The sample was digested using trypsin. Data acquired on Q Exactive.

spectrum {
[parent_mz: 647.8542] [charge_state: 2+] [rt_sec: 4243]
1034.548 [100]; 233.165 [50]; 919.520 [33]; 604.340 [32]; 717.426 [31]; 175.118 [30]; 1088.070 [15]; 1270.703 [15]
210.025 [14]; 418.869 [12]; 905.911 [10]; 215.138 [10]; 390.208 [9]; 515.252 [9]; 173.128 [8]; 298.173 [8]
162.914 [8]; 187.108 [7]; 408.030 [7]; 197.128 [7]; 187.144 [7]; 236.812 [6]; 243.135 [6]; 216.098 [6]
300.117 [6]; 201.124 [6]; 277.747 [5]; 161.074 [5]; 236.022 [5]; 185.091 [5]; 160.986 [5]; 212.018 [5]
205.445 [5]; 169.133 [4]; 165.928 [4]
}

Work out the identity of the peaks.
y1 +R	175.118
y3 +TN	390.208
y5 +TI	604.340
y6 +L	717.426
y8 +TT	919.520
y9 +D	1034.548
a2	233.165
internal-TL-CO	187.144
internal-TL-H2O	197.128
internal-TL	215.138
internal-TN	216.098

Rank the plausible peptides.
FIDTTLTITNR
How sure: 99%
Close rivals: -

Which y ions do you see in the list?
y1, y3, y5, y6, y8 and y9.